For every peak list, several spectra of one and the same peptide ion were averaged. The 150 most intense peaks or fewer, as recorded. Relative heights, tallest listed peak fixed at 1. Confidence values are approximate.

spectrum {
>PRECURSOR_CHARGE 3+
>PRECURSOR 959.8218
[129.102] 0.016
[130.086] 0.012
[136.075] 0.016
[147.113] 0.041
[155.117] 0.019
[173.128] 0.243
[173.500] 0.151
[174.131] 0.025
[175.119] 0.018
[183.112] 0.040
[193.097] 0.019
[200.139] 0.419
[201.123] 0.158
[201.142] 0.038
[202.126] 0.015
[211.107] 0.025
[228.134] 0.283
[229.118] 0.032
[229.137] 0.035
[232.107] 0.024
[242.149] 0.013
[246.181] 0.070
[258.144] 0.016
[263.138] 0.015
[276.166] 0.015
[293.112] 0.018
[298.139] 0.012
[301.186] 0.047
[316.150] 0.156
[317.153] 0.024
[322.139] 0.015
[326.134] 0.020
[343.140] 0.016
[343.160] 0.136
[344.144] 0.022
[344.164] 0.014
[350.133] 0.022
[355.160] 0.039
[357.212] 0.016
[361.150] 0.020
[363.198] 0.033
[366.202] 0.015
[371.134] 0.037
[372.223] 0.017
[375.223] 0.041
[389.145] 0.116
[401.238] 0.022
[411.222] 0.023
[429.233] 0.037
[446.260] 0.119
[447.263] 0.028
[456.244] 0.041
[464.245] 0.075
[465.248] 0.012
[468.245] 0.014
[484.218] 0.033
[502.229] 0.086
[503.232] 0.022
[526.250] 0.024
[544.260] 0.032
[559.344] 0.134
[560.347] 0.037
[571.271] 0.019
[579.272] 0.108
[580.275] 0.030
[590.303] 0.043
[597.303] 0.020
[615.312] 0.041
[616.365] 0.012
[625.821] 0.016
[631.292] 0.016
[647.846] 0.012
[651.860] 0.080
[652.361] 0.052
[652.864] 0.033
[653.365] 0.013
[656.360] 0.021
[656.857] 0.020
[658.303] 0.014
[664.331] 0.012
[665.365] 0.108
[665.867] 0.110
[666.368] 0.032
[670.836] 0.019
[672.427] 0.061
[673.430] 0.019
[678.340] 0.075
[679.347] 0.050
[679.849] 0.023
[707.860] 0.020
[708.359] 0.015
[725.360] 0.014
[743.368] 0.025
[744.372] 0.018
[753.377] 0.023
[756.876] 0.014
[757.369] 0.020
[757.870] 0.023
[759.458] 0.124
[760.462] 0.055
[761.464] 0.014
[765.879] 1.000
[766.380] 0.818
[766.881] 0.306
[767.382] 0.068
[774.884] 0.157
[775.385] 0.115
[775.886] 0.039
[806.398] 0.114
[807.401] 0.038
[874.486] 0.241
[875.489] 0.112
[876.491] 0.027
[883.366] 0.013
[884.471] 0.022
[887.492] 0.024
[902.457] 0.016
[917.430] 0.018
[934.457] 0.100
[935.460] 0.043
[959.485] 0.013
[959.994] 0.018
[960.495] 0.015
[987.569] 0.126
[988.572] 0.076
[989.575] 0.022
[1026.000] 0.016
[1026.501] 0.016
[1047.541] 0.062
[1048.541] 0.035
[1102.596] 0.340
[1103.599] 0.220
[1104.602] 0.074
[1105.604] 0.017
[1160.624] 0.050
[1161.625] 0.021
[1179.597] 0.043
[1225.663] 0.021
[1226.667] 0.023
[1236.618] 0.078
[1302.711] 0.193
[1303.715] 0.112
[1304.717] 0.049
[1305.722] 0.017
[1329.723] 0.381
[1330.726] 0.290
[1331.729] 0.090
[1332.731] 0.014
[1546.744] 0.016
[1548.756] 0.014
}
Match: ISDTSVVLSM[Oxidation]DNNRNLDLDSIIAEVK
Match confidence: very high, 99%
Modifications: oxidation on M10; Bond coverage: 13 of 25; Stretches of unproven order: I1-S2, T4-R14, N15-L16
Fragment matches:
internal NL-CO	200.139
y12+	1329.723
y10+	1102.596
y12+ 13C	1330.726
internal NL	228.134
a2+	173.128
y8+	874.486
y10+ 13C	1103.599
b2+	201.123
b3+	316.150
internal NLD	343.160
y5+	559.344
y9+	987.569
y7+	759.458
y4+	446.260
y8+ 13C	875.489
y12++ 13C	665.867
y12++	665.365
y12+ 13C2	1331.729
y9+ 13C	988.572
y10+ 13C2	1104.602
y2+	246.181
y6+	672.427
y7+ 13C	760.462
y3+	375.223
y1+	147.113
internal NLDL	456.244
b2-H2O+	183.112
internal NL-CO 13C	201.142
y4-NH3+	429.233
y5+ 13C	560.347
internal NL 13C	229.137
internal LD	229.118
y12++ 13C2	666.368
y4+ 13C	447.263
y8+ 13C2	876.491
a2+ 13C	174.131
b3+ 13C	317.153
y9+ 13C2	989.575
internal DLD	344.144
b9-H2O+	884.471
y12-H2O++	656.360
y12-H2O++ 13C	656.857
y6+ 13C	673.430
y10+ 13C3	1105.604
y3-H2O+	357.212
y1-H2O+	129.102
b2+ 13C	202.126
y7+ 13C2	761.464
y12+ 13C3	1332.731
internal NLD 13C	344.164
b3-H2O+	298.139
y1-NH3+	130.086

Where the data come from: The sample comes from Homo sapiens. Fragmentation type: HCD.